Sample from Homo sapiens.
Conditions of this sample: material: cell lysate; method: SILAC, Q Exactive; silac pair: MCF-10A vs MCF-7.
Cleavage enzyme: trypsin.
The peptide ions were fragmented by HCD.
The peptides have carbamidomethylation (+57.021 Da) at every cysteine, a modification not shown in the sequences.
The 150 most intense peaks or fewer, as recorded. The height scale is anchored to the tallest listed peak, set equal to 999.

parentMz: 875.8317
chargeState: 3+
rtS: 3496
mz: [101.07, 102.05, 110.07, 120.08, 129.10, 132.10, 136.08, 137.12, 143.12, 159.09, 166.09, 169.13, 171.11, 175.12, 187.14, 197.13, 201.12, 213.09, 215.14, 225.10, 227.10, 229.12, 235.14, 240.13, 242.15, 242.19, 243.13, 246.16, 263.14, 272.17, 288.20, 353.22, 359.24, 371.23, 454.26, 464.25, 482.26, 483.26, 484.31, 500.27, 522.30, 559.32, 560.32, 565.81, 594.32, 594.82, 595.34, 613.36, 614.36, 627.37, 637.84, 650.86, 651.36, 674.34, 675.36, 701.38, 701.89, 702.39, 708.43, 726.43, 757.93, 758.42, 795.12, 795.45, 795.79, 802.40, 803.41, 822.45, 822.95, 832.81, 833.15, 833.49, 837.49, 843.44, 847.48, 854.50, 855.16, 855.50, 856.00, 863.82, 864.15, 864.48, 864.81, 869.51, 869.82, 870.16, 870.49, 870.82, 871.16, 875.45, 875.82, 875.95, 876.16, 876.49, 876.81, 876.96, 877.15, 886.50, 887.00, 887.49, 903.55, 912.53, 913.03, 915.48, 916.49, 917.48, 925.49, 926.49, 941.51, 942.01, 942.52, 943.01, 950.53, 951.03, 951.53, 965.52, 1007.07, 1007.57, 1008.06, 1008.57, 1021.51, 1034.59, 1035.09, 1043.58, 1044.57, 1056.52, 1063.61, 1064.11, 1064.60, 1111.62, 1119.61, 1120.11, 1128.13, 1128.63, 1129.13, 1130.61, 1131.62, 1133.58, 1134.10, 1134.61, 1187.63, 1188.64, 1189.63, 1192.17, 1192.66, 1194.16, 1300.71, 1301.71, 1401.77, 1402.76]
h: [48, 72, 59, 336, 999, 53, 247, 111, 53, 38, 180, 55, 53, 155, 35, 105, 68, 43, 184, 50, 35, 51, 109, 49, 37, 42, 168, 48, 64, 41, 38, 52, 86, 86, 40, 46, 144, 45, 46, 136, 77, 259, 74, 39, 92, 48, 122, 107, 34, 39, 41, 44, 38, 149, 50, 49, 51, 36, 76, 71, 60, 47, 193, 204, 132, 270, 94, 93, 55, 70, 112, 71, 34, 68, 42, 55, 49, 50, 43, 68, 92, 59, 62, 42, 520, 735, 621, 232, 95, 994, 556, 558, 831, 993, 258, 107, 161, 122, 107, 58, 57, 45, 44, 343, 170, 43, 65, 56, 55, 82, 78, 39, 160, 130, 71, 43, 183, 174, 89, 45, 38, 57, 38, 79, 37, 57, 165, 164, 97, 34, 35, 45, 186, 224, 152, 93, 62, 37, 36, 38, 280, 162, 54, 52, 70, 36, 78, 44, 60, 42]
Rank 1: ELKELIQKELTIGSKLQDAEIAR (99%)
Mods: none; Elemental formula: C115H201N31O38; Theoretical neutral mass: 2624.4749 Da; Bonds covered: 21 of 22; Species: Homo sapiens; Neutral mass: 2624.473 Da; Residues the ladder does not order: A19-E20
Fragment matches:
| m/z | ion |
|---|---|
| 101.07 | imm(Q) |
| 102.05 | a1 |
| 143.12 | int IG-CO |
| 171.11 | int IG |
| 175.12 | y1 |
| 215.14 | a2 |
| 242.15 | int IQ |
| 242.19 | int LK |
| 243.13 | b2 |
| 246.16 | y2 |
| 353.22 | b3-H2O |
| 359.24 | y3 |
| 371.23 | b3 |
| 482.26 | b4-H2O |
| 483.26 | b4-H2O iso1 |
| 484.31 | int LKEL |
| 500.27 | b4 |
| 522.30 | y9++ |
| 559.32 | y5 |
| 560.32 | y5 iso1 |
| 565.81 | y10++ |
| 594.32 | y11++ |
| 594.82 | y11++ iso1 |
| 595.34 | b5-H2O |
| 613.36 | b5 |
| 614.36 | b5 iso1 |
| 650.86 | y12++ |
| 651.36 | y12++ iso1 |
| 674.34 | y6 |
| 701.38 | y13++ |
| 701.89 | y13++ iso1 |
| 702.39 | y13++ iso2 |
| 708.43 | b6-H2O |
| 726.43 | b6 |
| 757.93 | y14++ |
| 795.12 | y21+++ |
| 795.45 | y21+++ iso1 |
| 795.79 | y21+++ iso2 |
| 802.40 | y7 |
| 803.41 | y7 iso1 |
| 822.45 | y15++ |
| 822.95 | y15++ iso1 |
| 832.81 | y22+++ |
| 833.15 | y22+++ iso1 |
| 833.49 | y22+++ iso2 |
| 847.48 | b15-NH3++ |
| 854.50 | b7 |
| 855.50 | b7 iso1 |
| 869.82 | precursor-H2O+++ |
| 870.16 | precursor-H2O+++ iso1 |
| 870.49 | precursor-H2O+++ iso2 |
| 870.82 | precursor-H2O+++ iso3 |
| 886.50 | y16++ |
| 887.00 | y16++ iso1 |
| 887.49 | y16++ iso2 |
| 903.55 | b16-H2O++ |
| 912.53 | b16++ |
| 913.03 | b16++ iso1 |
| 915.48 | y8 |
| 916.49 | y8 iso1 |
| 917.48 | y8 iso2 |
| 941.51 | y17-H2O++ |
| 942.01 | y17-NH3++ |
| 942.52 | y17-NH3++ iso1 |
| 950.53 | y17++ |
| 951.03 | y17++ iso1 |
| 951.53 | y17++ iso2 |
| 1007.07 | y18++ |
| 1007.57 | y18++ iso1 |
| 1008.06 | y18++ iso2 |
| 1008.57 | y18++ iso3 |
| 1043.58 | y9 |
| 1063.61 | y19++ |
| 1064.11 | y19++ iso1 |
| 1064.60 | y19++ iso2 |
| 1111.62 | b9 |
| 1119.61 | y20-NH3++ |
| 1120.11 | y20-NH3++ iso1 |
| 1128.13 | y20++ |
| 1128.63 | y20++ iso1 |
| 1129.13 | y20++ iso2 |
| 1130.61 | y10 |
| 1131.62 | y10 iso1 |
| 1134.10 | b20++ |
| 1134.61 | b20++ iso1 |
| 1187.63 | y11 |
| 1188.64 | y11 iso1 |
| 1192.17 | y21++ |
| 1192.66 | y21++ iso1 |
| 1300.71 | y12 |
| 1301.71 | y12 iso1 |
| 1401.77 | y13 |
| 1402.76 | y13 iso1 |